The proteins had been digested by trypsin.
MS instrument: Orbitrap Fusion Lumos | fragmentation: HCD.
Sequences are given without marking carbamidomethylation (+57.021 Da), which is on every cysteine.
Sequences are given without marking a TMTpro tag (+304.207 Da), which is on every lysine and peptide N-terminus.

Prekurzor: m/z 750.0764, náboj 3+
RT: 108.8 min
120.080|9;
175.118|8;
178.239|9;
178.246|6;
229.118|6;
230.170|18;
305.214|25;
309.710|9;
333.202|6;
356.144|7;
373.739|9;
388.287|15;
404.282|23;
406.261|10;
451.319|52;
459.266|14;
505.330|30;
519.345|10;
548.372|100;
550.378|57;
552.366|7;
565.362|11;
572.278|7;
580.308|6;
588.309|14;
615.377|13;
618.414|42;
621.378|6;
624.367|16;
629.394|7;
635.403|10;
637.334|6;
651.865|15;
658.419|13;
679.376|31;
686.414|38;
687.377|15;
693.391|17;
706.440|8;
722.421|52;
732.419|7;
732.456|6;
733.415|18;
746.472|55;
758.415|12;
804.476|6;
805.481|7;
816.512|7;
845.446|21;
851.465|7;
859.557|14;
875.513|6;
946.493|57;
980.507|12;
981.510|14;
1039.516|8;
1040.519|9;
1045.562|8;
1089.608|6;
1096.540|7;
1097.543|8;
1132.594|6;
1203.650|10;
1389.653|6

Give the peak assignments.
y1 (175.118), y4 (459.266), y5 (588.309), y6 (687.377), y7 (758.415), y8 (845.446), y9 (946.493), y10 (1045.562), y11++ (580.308), y13 (1389.653), b1 (406.261), b2 (505.330), b3 (618.414), b4 (746.472), b5 (859.557), b7 (1089.608), b8 (1203.650), whole tag (305.214)

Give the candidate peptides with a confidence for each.
TVLQIDDNVTSAVEGINR (almost certain)
Another precursor seems to contribute: TIVADAM[Oxidation]QGPAAYSDLFR, 3+, precursor 749.39. Ions: b2 (519.345), y5 (637.334), b5 (804.476), b6 (875.513), y9 (1039.516), y10 (1096.540)